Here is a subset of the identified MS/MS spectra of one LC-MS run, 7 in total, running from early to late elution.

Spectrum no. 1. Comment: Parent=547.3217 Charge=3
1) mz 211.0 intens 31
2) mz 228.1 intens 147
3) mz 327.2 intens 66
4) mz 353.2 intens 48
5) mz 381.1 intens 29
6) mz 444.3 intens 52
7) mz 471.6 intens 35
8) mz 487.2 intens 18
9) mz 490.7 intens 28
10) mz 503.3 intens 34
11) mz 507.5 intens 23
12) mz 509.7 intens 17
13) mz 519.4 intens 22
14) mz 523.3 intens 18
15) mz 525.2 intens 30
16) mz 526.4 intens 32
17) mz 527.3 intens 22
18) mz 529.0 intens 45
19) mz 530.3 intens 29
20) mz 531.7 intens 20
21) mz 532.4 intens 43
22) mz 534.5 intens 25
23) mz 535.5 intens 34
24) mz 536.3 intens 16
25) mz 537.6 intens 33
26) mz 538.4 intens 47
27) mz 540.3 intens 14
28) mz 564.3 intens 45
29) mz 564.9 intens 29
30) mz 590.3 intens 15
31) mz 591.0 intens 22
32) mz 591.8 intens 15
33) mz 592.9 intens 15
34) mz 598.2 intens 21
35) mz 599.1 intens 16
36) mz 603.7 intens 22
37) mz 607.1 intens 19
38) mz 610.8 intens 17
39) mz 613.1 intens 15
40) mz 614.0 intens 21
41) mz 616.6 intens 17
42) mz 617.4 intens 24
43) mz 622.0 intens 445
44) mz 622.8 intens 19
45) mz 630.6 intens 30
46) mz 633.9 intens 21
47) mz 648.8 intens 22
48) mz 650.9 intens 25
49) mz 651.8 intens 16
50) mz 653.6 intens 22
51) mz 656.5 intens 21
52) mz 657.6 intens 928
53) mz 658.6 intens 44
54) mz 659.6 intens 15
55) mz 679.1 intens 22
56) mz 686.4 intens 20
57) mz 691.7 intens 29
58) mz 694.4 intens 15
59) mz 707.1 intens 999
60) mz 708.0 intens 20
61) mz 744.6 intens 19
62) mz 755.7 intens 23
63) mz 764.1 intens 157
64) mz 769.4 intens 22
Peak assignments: 444.3 = y4, 656.5 = y6, 507.5 = y10^2, 622.0 = y12^2, 657.6 = y13^2, 707.1 = y14^2, 764.1 = y15^2, 228.1 = b2, 327.2 = b3
Best candidate: LNVADNTGAKIVGVIR (near certain, 99%)
Modifications: none | Molecular formula: C71H126N22O22

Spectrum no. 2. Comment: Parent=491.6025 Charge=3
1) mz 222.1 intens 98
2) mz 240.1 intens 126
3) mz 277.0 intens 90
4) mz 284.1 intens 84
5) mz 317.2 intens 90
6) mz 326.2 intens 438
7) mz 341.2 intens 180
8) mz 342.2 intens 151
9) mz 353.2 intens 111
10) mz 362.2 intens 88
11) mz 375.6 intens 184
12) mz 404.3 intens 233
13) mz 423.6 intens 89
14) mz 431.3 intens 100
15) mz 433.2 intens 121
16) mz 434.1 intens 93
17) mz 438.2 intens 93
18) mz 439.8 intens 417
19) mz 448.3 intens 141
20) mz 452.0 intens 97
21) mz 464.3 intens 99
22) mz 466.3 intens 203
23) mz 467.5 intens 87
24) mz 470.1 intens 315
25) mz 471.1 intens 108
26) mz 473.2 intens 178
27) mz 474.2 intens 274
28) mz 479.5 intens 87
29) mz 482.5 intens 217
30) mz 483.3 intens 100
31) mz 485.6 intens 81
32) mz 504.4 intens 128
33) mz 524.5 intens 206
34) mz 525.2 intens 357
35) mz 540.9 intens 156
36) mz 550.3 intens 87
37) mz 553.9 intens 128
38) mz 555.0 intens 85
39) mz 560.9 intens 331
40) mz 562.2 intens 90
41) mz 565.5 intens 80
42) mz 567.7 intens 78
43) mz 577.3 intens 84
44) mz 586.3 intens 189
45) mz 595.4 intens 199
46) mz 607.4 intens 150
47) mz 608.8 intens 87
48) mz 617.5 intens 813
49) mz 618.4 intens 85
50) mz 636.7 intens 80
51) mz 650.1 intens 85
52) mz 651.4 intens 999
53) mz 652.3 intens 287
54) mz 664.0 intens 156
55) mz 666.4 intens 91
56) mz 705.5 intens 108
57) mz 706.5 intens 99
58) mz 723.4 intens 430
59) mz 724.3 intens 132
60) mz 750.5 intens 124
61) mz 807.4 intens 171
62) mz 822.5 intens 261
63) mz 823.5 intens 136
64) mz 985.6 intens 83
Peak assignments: 284.1 = y2, 341.2 = y3, 651.4 = y5, 326.2 = y5^2, 750.5 = y6, 807.4 = y7, 404.3 = y7^2, 439.8 = y8^2, 504.4 = y9^2, 560.9 = y10^2, 617.5 = y11^2, 240.1 = b2, 353.2 = b3, 466.3 = b4, 666.4 = b6, 723.4 = b7, 362.2 = b7^2, 822.5 = b8, 985.6 = b9, 664.0 = b12^2, 448.3 = b4-H2O, 595.4 = b5 or b11^2, 652.3 = y5 isotope, 724.3 = b7 isotope, 823.5 = b8 isotope
Best candidate: (pyro)-QKLLEAGVYFGHK (near certain, 99%)
Modifications: cyclisation to pyroglutamate on the N-terminus | Molecular formula: C70H105N17O18

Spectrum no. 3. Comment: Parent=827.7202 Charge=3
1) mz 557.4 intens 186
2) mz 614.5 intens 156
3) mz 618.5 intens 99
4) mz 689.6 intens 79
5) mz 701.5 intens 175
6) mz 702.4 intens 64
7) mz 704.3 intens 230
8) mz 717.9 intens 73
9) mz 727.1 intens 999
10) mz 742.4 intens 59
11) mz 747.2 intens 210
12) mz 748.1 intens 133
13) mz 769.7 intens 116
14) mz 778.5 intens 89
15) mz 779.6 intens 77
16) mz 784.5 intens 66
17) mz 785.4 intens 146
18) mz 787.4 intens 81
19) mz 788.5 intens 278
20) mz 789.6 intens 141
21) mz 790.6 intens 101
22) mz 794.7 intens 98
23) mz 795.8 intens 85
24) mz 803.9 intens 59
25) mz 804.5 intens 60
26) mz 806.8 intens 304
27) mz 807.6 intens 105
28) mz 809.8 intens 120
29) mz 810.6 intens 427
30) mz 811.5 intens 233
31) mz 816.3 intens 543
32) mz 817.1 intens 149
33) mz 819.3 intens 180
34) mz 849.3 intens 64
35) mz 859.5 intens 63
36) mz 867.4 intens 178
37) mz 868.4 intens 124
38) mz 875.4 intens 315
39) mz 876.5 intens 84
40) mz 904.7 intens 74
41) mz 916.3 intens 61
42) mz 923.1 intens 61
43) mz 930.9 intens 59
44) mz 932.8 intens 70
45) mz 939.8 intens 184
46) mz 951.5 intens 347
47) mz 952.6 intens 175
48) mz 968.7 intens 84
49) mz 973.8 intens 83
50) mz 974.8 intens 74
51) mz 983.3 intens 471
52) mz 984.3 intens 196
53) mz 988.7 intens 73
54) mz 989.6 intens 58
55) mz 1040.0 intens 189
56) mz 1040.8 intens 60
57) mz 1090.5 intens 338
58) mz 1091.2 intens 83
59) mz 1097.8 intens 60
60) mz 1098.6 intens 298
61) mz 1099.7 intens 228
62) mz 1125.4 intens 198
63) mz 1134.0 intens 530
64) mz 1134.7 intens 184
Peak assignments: 618.5 = y5, 747.2 = y6, 875.4 = y7, 689.6 = y11^2, 810.6 = y13^2, 939.8 = y15^2, 983.3 = y16^2, 1040.0 = y17^2, 1090.5 = y18^2, 727.1 = y18^3, 1134.0 = y19^2, 803.9 = b14^2, 748.1 = y6 isotope, 876.5 = y7 isotope
Best candidate: NTSTLSEEEINKM(ox)IQEAEENR (near certain, 99%)
Modifications: oxidation on M13 | Molecular formula: C99H165N29O43S

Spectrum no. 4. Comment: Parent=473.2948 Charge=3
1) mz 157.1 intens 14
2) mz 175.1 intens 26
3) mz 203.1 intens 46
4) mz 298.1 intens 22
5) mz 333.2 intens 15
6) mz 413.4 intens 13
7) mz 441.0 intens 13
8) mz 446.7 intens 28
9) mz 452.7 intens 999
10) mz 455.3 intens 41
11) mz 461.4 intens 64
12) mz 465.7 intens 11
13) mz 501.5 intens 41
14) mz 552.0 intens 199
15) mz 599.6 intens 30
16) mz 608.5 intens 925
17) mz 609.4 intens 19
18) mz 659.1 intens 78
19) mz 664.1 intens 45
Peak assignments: 501.5 = y10^2, 552.0 = y11^2, 608.5 = y12^2, 659.1 = y13^2, 203.1 = b2, 599.6 = y12-H2O^2, 298.1 = b3-H2O, 175.1 = a2
Best candidate: TTLTAAISTVLAKK (very likely, 90%)
Modifications: none | Molecular formula: C63H116N16O20

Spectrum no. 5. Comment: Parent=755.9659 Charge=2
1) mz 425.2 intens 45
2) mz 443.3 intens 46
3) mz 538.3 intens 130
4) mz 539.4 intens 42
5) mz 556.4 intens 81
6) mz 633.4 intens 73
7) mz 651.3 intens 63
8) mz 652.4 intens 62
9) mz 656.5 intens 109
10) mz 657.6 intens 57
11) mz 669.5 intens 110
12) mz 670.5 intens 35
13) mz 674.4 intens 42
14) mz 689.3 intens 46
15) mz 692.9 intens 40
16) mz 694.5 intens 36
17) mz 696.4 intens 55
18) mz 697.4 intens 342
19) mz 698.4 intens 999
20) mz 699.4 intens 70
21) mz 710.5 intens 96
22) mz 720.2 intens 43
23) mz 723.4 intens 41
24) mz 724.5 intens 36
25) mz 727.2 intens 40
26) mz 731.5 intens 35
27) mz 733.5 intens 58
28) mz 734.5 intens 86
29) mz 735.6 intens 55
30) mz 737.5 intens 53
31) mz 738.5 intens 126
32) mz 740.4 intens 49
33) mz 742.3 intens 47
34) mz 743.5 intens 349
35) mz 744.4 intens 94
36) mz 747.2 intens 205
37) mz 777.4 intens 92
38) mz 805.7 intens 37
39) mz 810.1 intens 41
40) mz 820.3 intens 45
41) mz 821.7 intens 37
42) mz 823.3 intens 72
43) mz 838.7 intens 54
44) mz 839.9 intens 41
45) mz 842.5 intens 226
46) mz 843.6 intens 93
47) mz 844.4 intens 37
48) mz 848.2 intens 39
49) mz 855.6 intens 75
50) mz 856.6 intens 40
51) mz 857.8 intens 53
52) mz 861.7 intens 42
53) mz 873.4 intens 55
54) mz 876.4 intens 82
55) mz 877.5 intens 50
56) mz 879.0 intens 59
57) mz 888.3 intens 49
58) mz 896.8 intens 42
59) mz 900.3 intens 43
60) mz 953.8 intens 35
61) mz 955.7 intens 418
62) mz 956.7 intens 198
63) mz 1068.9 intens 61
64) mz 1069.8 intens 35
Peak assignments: 656.5 = y6, 743.5 = y7, 842.5 = y8, 955.7 = y9, 556.4 = b5, 669.5 = b6, 855.6 = b8, 425.2 = b4-H2O, 538.3 = b5-H2O, 747.2 = precursor-H2O^2, 657.6 = y6 isotope, 670.5 = b6 isotope, 744.4 = y7 isotope, 843.6 = y8 isotope, 856.6 = b8 isotope, 956.7 = y9 isotope
Best candidate: NINTILVSPVIVTK (very likely, 90%)
Modifications: none | Molecular formula: C69H123N17O20

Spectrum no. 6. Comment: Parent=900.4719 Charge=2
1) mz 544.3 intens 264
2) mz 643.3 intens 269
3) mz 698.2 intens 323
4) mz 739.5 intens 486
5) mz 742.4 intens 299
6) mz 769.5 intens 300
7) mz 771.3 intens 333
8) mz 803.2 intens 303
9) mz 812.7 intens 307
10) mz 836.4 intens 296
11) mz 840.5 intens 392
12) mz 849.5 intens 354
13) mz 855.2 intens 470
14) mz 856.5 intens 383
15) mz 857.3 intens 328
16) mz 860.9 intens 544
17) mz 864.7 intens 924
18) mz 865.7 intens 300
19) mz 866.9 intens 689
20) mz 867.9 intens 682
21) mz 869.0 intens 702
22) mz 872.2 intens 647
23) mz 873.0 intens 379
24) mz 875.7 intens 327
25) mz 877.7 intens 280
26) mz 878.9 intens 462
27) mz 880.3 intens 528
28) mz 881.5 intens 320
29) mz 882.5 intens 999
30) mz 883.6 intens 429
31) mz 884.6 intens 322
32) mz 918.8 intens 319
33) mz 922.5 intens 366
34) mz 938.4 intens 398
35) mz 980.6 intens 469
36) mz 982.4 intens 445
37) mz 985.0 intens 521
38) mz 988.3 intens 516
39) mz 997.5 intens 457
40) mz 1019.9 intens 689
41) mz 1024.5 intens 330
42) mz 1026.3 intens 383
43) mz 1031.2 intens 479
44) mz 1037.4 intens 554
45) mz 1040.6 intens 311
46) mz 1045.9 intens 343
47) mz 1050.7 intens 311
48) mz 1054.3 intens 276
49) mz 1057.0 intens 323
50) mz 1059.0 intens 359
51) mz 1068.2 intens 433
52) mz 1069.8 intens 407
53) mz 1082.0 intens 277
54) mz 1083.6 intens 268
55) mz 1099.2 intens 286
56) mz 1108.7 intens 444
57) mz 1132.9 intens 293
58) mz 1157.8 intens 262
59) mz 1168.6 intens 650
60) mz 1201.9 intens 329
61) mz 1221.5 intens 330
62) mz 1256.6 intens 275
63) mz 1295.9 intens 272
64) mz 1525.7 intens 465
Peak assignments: 544.3 = y5, 643.3 = y6, 771.3 = y7, 918.8 = y8, 882.5 = b7, 1157.8 = b9, 1256.6 = b10, 1525.7 = b13, 1295.9 = y11 or b11-H2O, 883.6 = b7 isotope
Best candidate: YLDIFETFKVGPDQK (very likely, 90%)
Modifications: none | Molecular formula: C85H126N18O25

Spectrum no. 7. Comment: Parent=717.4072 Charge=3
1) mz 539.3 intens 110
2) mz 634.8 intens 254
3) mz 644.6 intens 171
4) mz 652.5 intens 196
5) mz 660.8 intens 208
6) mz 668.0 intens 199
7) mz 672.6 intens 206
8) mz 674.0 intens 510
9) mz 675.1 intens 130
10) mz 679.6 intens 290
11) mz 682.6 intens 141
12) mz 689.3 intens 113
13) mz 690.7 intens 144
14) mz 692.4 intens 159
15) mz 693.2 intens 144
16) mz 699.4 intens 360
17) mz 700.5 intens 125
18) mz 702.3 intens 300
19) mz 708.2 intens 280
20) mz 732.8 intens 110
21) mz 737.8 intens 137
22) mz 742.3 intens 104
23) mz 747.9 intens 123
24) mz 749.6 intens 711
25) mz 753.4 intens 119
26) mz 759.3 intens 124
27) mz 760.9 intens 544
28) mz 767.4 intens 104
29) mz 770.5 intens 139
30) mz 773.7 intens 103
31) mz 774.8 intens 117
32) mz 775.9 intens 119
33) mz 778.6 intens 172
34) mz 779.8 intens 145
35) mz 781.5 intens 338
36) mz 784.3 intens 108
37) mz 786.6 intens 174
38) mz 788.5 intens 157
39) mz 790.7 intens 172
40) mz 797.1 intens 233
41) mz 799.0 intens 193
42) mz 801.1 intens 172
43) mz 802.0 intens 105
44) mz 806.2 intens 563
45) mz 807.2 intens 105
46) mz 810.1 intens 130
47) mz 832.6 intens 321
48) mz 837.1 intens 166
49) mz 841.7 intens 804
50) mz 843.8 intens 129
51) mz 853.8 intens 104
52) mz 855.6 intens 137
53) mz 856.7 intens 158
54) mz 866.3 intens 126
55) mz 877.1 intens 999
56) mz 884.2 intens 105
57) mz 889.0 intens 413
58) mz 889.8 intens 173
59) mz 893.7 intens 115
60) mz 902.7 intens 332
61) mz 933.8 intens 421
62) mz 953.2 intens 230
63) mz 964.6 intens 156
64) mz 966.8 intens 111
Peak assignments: 964.6 = y8, 539.3 = y9^2, 902.7 = y16^2, 966.8 = y17^2, 797.1 = b14^2, 832.6 = b15^2, 889.0 = b16^2, 953.2 = b17^2, 674.0 = b18^3, 699.4 = b7-H2O, 700.5 = b7-H2O isotope
Best candidate: FAKSVAIIDKIYQDAIKNI (near certain, 99%)
Modifications: none | Molecular formula: C100H164N24O28

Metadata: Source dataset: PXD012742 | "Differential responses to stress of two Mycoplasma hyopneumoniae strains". Organisms in this study: Mesomycoplasma hyopneumoniae J and Mesomycoplasma hyopneumoniae 7448. The sample: strain: 7448; treatment: control (no stress). The protease used was trypsin. Fragmentation: CID; instrument: LTQ Orbitrap Elite. The fragment scans are low resolution (about ±0.5 m/z).